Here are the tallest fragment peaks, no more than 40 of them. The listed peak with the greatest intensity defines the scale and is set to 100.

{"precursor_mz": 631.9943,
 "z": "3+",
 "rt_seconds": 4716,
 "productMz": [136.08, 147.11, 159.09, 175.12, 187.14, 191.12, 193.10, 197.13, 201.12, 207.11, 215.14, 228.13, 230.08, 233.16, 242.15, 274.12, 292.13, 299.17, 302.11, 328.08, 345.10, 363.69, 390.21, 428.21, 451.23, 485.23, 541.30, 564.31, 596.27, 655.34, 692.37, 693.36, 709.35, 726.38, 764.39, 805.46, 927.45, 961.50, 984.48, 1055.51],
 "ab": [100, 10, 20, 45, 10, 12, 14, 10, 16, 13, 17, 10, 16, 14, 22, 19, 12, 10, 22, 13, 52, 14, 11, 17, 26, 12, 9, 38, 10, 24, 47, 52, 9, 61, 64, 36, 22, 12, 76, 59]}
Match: IQEGINALAGYAEIFER (very strong, 99%)
Modified residues: none; Molecular formula: C85H132N22O27; Monoisotopic mass: 1892.9632 Da; Explained intensity: 62%; Bond coverage: 13 of 16; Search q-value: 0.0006; Precursor neutral mass: 1892.961 Da; Residues the ladder does not order: I1-Q2, E3-G4, F15-E16
Fragment assignments:
y1 175.12
y3 451.23
y4 564.31
y5 693.36
y6 764.39
y7 927.45
y8 984.48
y9 1055.51
b2 242.15
b4 428.21
b5 541.30
b6 655.34
b7 726.38
b7-NH3 709.35
internal-IN 228.13
internal-AGY 292.13
internal-INA 299.17
imm Y 136.08

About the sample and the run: Digested with trypsin. The instrument used was Q Exactive HF.